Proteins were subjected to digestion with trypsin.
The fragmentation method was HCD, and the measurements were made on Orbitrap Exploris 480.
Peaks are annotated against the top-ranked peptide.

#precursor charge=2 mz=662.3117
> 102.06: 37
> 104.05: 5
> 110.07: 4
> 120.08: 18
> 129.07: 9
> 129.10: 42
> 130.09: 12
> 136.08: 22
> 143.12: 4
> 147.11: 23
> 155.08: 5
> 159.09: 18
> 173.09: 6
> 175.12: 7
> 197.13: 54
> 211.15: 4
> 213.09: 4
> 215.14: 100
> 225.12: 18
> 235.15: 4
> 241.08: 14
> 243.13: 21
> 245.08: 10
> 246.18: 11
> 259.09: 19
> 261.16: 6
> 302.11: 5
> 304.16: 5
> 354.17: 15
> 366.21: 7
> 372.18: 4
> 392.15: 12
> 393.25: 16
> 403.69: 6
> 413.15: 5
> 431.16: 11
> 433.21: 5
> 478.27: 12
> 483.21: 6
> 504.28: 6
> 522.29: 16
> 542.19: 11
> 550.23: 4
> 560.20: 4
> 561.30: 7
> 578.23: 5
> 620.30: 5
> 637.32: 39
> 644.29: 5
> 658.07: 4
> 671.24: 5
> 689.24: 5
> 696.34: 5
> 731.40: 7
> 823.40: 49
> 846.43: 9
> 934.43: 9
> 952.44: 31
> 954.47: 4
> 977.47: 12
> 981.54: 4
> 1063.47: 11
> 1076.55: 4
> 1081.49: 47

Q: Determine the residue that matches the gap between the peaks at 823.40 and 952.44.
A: The two peaks differ by 129.04; this matches glutamate (E), residue mass 129.04.

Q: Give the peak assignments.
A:
  102.06 a1
  120.08 F immonium
  129.10 y1-H2O
  130.09 y1-NH3
  147.11 y1
  159.09 W immonium
  215.14 a2
  225.12 b2-H2O
  241.08 int(EE-H2O)
  243.13 b2
  245.08 int(DE)
  246.18 y2
  259.09 int(EE)
  302.11 int(WD)
  354.17 b3-H2O
  372.18 b3
  392.15 int(DEF)
  393.25 y3
  403.69 y6-NH3^2
  413.15 int(EWD-H2O)
  431.16 int(EWD)
  483.21 b4-H2O
  504.28 y4-H2O
  522.29 y4
  560.20 int(EEWD)
  578.23 int(WDEF)
  620.30 y5-NH3
  637.32 y5
  823.40 y6
  934.43 y7-H2O
  952.44 y7
  1063.47 y8-H2O
  1081.49 y8

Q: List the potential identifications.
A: EIEEWDEFVK 99%

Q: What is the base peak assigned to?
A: Assignment for m/z 215.14: a2, i.e. the first 2 residues (EI), charge 1+, minus CO.

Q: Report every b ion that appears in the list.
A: b2 and b3.

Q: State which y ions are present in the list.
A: y1, y2, y3, y4, y5, y6, y7 and y8.

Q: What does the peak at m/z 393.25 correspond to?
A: At m/z 393.25: y3, corresponding to the last 3 residues (FVK), charge 1+.